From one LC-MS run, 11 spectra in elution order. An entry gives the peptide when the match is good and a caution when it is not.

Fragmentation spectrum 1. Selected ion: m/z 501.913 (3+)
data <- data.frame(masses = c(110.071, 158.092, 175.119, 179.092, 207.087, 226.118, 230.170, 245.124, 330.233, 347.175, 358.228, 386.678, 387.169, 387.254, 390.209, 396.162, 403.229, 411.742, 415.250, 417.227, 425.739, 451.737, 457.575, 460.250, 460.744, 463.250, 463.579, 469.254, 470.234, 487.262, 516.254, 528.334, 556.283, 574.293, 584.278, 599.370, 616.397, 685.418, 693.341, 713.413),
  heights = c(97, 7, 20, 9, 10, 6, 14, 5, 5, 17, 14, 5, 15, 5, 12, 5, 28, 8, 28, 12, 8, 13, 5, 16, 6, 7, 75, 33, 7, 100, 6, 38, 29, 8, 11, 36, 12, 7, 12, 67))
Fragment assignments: 175.119 [y1 +R], 390.209 [y4 +GAS], 487.262 [y5 +P], 396.162 [y7^2 +HS(ph)], 358.228 [b1 +(tmt)-Q], 415.250 [b2 +G], 528.334 [b3 +L], 599.370 [b4 +A], 713.413 [b5 +N], 425.739 [b6^2 +H], 158.092 [y1-NH3], 245.124 [y2-NH3], 470.234 [y5-NH3], 556.283 [y6-H3PO4], 693.341 [y7-H3PO4], 347.175 [y7-H3PO4^2], 417.227 [b6-NH3^2], 460.250 [b7-H3PO4^2], 330.233 [a1], 387.254 [a2], 685.418 [a5], 469.254 [parent-H3PO4^3], 226.118 [int PGA], 110.071 [Imm-H], 230.170 [tag ion]
Best match: (tmt)-QGLANHS(ph)PGASR - 99%

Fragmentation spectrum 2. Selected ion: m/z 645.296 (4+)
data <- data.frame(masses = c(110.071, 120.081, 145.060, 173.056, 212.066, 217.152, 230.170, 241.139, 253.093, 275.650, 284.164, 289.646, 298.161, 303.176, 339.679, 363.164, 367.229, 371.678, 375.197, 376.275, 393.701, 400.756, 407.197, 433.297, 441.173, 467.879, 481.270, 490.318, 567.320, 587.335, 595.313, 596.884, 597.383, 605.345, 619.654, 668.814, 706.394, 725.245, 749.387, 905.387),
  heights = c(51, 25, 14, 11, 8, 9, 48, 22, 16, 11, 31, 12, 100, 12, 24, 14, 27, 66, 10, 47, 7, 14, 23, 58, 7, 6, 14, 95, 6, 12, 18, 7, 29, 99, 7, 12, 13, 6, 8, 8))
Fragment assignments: 376.275 [y1 +K(tmt)], 433.297 [y2 +G], 217.152 [y2^2], 490.318 [y3 +G], 605.345 [y4 +N(deam)], 303.176 [y4^2], 706.394 [y5 +T], 367.229 [b1 +(tmt)-H], 481.270 [b2 +N], 241.139 [b2^2], 595.313 [b3 +N], 298.161 [b3^2], 371.678 [b4^2 +M(ox)], 407.197 [b5^2 +A], 587.335 [y4-H2O], 289.646 [b3-NH3^2], 363.164 [b4-NH3^2], 749.387 [b5-CH4SO], 567.320 [a3], 145.060 [int N(deam)G-CO], 173.056 [int N(deam)G], 253.093 [int HD], 441.173 [int STHD], 110.071 [Imm-H], 120.081 [Imm-F], 230.170 [tag ion]
Best match: (tmt)-HNNM(ox)AFSTHDQDNDTN(deam)GGK(tmt) - 80%

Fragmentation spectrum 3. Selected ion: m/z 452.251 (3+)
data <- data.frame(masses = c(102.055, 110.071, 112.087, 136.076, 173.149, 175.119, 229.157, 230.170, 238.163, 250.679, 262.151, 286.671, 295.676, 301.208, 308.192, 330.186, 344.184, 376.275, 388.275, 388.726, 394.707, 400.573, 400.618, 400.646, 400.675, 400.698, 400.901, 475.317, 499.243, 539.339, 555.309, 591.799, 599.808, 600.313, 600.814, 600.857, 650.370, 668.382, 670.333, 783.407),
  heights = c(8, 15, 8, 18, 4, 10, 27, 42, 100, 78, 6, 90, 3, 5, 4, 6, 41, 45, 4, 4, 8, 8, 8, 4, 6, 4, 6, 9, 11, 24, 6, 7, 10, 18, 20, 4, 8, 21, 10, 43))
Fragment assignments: 376.275 [y1 +K(tmt)], 539.339 [y2 +Y], 668.382 [y3 +E], 783.407 [y4 +D], 301.208 [b1 +(tmt)-A], 229.157 [b2^2 +R], 286.671 [b3^2 +N(deam)], 344.184 [b4^2 +D], 650.370 [y3-H2O], 555.309 [b3-NH3], 670.333 [b4-NH3], 102.055 [Imm-E], 112.087 [Imm-R-NH3], 136.076 [Imm-Y], 230.170 [tag ion]
Best match: (tmt)-ARN(deam)DEYK(tmt) - 99%

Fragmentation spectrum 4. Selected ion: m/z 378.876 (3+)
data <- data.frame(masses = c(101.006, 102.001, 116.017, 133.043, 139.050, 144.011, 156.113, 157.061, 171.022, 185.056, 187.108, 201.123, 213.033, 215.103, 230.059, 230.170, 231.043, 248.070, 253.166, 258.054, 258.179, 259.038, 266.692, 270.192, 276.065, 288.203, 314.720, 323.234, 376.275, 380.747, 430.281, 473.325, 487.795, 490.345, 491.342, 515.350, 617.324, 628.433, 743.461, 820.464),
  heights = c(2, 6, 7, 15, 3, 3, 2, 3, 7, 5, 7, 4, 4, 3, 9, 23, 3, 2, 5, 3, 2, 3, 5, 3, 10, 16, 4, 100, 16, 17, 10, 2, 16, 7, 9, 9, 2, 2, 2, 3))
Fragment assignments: 376.275 [y1 +K(tmt)], 266.692 [y2^2 +R], 323.234 [y3^2 +I], 380.747 [y4^2 +D], 430.281 [y5^2 +V], 487.795 [y6^2 +D], 276.065 [b2 +C(cam)D], 515.350 [y2-NH3], 258.179 [y2-NH3^2], 628.433 [y3-NH3], 314.720 [y3-NH3^2], 743.461 [y4-NH3], 258.054 [b2-H2O], 133.043 [a1], 248.070 [a2], 187.108 [int DV-CO], 215.103 [int DV], 270.192 [int IR], 230.170 [tag ion]
Best match: C(cam)DVDIRK(tmt) - 99%

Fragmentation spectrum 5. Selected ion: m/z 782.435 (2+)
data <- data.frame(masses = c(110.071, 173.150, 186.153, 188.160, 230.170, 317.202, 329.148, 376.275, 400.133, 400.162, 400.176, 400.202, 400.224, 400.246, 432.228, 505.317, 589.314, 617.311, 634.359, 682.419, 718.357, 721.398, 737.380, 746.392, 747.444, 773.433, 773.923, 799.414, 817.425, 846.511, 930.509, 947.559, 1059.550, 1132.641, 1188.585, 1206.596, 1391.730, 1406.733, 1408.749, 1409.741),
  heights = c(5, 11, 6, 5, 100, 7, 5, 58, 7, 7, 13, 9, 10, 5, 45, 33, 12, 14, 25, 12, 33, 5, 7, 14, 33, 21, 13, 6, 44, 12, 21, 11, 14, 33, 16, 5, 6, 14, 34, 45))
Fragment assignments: 376.275 [y1 +K(tmt)], 505.317 [y2 +E], 634.359 [y3 +E], 747.444 [y4 +I], 846.511 [y5 +V], 947.559 [y6 +T], 1132.641 [y8 +GQ], 317.202 [b1 +(tmt)-S], 432.228 [b2 +N(deam)], 617.311 [b4 +GQ], 718.357 [b5 +T], 817.425 [b6 +V], 930.509 [b7 +I], 1059.550 [b8 +E], 1188.585 [b9 +E], 799.414 [b6-H2O], 589.314 [a4], 773.433 [parent-H2O^2], 773.923 [parent-NH3^2], 230.170 [tag ion]
Best match: (tmt)-SN(deam)GQTVIEEK(tmt) - 99%

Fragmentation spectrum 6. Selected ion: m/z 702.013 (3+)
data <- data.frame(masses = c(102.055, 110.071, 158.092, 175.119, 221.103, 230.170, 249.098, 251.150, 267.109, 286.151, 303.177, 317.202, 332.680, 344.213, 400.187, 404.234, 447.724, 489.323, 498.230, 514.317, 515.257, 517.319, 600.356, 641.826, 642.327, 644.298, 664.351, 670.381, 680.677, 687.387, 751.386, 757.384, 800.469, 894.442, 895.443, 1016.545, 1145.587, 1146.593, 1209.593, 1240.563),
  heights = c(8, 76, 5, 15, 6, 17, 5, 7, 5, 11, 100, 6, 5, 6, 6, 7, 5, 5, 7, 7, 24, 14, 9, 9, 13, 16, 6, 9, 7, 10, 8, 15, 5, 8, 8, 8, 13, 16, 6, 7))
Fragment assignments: 175.119 [y1 +R], 303.177 [y2 +Q], 515.257 [y4 +PD], 644.298 [y5 +E], 757.384 [y6 +L], 894.442 [y7 +H], 447.724 [y7^2], 317.202 [b1 +(tmt)-S], 404.234 [b2 +S], 517.319 [b3 +L], 664.351 [b4 +M(ox)], 751.386 [b5 +S], 1209.593 [b9], 158.092 [y1-NH3], 286.151 [y2-NH3], 498.230 [y4-NH3], 600.356 [b4-CH4SO], 687.387 [b5-CH4SO], 800.469 [b6-CH4SO], 1016.545 [b8-CH4SO], 1145.587 [b9-CH4SO], 489.323 [a3], 249.098 [int EH-H2O], 251.150 [int HL], 267.109 [int EH], 102.055 [Imm-E], 110.071 [Imm-H], 230.170 [tag ion], 895.443 [y7 13C], 1146.593 [b9-CH4SO 13C]
Best match: (tmt)-SSLM(ox)SLSEEHLEPDQR isolated at M+1 - 99%

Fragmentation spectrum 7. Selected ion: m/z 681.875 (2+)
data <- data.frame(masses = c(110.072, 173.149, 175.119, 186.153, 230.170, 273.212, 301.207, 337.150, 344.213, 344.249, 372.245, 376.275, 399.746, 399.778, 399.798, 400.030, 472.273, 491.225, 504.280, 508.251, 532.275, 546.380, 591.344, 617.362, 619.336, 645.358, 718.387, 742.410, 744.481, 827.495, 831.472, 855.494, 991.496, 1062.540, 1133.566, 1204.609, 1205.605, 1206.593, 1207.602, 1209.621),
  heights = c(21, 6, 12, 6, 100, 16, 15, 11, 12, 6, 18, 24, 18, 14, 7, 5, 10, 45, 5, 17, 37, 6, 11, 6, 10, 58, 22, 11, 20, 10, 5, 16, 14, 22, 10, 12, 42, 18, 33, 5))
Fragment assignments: 175.119 [y1 +R], 508.251 [y4 +P(ox)GY], 718.387 [y6 +PL], 831.472 [y7 +L], 991.496 [y8 +C(cam)], 1062.540 [y9 +A], 301.207 [b1 +(tmt)-A], 372.245 [b2 +A], 532.275 [b3 +C(cam)], 645.358 [b4 +L], 742.410 [b5 +P], 855.494 [b6 +L], 491.225 [y4-NH3], 273.212 [a1], 344.249 [a2], 504.280 [a3], 617.362 [a4], 827.495 [a6], 230.170 [tag ion]
Best match: (tmt)-AAC(cam)LPLP(ox)GYR - 65%

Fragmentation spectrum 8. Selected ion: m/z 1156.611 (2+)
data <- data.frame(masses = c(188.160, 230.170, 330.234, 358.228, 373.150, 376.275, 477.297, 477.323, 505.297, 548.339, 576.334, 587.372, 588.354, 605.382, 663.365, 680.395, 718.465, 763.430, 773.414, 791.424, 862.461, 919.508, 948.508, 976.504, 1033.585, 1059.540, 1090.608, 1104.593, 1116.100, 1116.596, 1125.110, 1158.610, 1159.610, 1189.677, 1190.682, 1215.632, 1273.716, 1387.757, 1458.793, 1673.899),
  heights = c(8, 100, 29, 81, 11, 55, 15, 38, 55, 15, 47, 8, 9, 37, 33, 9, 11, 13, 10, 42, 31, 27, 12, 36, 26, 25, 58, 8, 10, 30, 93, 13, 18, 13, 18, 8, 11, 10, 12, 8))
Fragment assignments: 376.275 [y1 +K(tmt)], 477.323 [y2 +T], 605.382 [y3 +Q], 718.465 [y4 +I], 1033.585 [y6 +PW(diox)], 1090.608 [y7 +G], 1189.677 [y8 +V], 358.228 [b1 +(tmt)-Q], 505.297 [b2 +F], 576.334 [b3 +A], 663.365 [b4 +S], 791.424 [b5 +Q], 862.461 [b6 +A], 976.504 [b7 +N], 587.372 [y3-H2O], 588.354 [y3-NH3], 919.508 [y5-NH3], 773.414 [b5-H2O], 1059.540 [b8-CH4SO], 1158.610 [b9-CH4SO], 1215.632 [b10-CH4SO], 330.234 [a1], 477.297 [a2], 548.339 [a3], 763.430 [a5], 948.508 [a7], 373.150 [int GPW(diox)], 230.170 [tag ion], 1159.610 [b9-CH4SO 13C], 1190.682 [y8 13C]
Best match: (tmt)-QFASQANM(ox)VGPW(diox)IQTK(tmt) - 90%

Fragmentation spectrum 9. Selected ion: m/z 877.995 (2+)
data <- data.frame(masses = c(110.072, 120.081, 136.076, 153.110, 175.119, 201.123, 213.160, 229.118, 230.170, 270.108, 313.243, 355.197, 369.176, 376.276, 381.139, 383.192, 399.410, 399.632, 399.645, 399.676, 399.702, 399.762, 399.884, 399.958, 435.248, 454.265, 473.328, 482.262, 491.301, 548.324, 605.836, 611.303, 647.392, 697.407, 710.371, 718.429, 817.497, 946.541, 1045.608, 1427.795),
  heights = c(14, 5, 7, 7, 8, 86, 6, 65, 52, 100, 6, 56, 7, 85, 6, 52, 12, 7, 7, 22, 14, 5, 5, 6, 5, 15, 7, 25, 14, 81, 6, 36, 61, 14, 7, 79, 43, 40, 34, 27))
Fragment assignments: 376.276 [y1 +K(tmt)], 491.301 [y2 +D], 548.324 [y3 +G], 647.392 [y4 +V], 718.429 [y5 +A], 817.497 [y6 +V], 946.541 [y7 +E], 1045.608 [y8 +V], 1427.795 [y12], 229.118 [b2 +DI], 482.262 [b5 +VPG], 710.371 [b7 +DI], 201.123 [a2], 454.265 [a5], 213.160 [int IV], 270.108 [int PGD], 369.176 [int VPGD], 383.192 [int PGDI], 611.303 [int PGDIVE], 230.170 [tag ion]
Best match: DIVPGDIVEVAVGDK(tmt) - 99%

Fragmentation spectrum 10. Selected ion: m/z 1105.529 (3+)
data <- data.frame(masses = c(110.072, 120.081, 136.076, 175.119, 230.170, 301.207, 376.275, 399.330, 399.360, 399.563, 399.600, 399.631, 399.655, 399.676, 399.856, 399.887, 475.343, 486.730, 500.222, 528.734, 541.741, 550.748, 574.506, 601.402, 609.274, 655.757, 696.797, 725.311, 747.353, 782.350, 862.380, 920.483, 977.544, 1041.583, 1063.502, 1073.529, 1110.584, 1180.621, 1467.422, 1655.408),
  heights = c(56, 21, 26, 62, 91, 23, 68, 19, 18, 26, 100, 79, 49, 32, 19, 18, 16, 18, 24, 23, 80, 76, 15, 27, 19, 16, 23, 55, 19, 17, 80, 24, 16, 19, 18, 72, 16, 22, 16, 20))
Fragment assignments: 175.119 [y1 +R], 601.402 [y5], 1180.621 [y10], 301.207 [b1 +(tmt)-A], 747.353 [b5], 862.380 [b6 +D], 500.222 [b7^2 +H], 550.748 [b8^2 +T], 696.797 [b10^2 +YE], 725.311 [b11^2 +G], 541.741 [b8-H2O^2], 110.072 [Imm-H], 136.076 [Imm-Y], 230.170 [tag ion]
Best match: (tmt)-AGMEEDHTYEGLNIDQTATYEDIVTLR isolated at M+1 - 85%

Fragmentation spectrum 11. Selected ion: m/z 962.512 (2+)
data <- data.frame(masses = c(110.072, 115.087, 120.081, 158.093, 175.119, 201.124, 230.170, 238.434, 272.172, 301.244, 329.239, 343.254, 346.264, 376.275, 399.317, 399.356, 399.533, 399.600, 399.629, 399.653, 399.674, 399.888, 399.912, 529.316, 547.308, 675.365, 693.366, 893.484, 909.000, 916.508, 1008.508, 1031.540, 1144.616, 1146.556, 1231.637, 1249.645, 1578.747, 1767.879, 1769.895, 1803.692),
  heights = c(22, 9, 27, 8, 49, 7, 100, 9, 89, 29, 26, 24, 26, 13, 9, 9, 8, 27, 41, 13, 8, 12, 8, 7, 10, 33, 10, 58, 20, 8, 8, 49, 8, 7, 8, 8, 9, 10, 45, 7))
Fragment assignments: 175.119 [y1 +R], 693.366 [y6], 893.484 [y8 +LS], 1008.508 [y9 +D], 1249.645 [y11 +LQ], 329.239 [b1 +(tmt)-V], 547.308 [b2 +W(diox)], 675.365 [b3 +Q], 916.508 [b5 +LQ], 1031.540 [b6 +D], 1144.616 [b7 +L], 158.093 [y1-NH3], 1578.747 [y13-NH3], 301.244 [a1], 120.081 [Imm-F], 230.170 [tag ion]
Best match: (tmt)-VW(diox)QLQDLSFQTAAR - 90%

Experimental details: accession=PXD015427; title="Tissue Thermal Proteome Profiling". The sample under study is from Rattus norvegicus. Heated tissue or blood lysates processed with modified SP3, trypsin digestion, TMT10 labelling; shotgun LC-MS/MS on Q Exactive and Orbitrap Fusion Lumos. Digestion protease: trypsin. Fragmentation was carried out by HCD.